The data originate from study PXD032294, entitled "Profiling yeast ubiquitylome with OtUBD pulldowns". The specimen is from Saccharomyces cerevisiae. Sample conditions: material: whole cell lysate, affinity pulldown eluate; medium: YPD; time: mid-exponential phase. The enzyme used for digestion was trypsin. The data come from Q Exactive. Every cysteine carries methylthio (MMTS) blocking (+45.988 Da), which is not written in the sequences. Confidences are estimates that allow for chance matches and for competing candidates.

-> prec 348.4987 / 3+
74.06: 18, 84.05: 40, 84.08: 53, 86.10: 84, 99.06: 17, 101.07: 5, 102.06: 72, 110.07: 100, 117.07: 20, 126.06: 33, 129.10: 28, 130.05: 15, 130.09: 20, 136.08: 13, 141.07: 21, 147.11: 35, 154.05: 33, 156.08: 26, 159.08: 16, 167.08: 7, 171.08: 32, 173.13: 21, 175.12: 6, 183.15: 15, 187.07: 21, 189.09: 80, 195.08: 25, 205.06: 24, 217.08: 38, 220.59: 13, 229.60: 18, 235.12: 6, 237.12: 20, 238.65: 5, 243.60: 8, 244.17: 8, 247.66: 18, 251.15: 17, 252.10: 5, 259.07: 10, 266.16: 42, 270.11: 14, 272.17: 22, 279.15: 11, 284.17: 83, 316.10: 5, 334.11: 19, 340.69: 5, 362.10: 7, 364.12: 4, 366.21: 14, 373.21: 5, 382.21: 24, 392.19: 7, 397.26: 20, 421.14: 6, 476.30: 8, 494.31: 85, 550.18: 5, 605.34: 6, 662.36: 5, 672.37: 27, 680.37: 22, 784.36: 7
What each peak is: 74.06 y1++ | 84.05 immonium E-H2O | 84.08 immonium K-NH3 | 86.10 immonium L/I | 102.06 immonium E | 110.07 immonium H | 129.10 y1-H2O | 130.09 y1-NH3 | 147.11 y1 | 159.08 int(GE-CO) | 187.07 int(GE) | 189.09 a2 | 205.06 int(M[Oxidation]G) | 217.08 b2 | 247.66 y4++ | 251.15 int(IH) | 266.16 y2-H2O | 284.17 y2 | 316.10 int(EM[Oxidation]G-H2O) | 334.11 int(EM[Oxidation]G) | 340.69 y6++ | 364.12 b3 | 397.26 y3 | 421.14 b4 | 476.30 y4-H2O | 494.31 y4 | 550.18 b5 | 605.34 y5-H2O | 662.36 y6-H2O | 680.37 y6
Shortlist:
1. SEM[Oxidation]GEPIHK: firm, 99%
Mods: oxidation on M3 | Monoisotopic mass: 1042.4753 Da | Precursor error: -1.0 ppm | Matched intensity: 65% | Bonds covered: 7 of 8 | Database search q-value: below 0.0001 | Protein: Fatty acid synthase subunit beta (FAS1, P07149) | Residues: 848-856 | Protein's organism: Saccharomyces cerevisiae | Precursor neutral mass: 1042.474 Da | Residues whose order the peaks leave open: S1-E2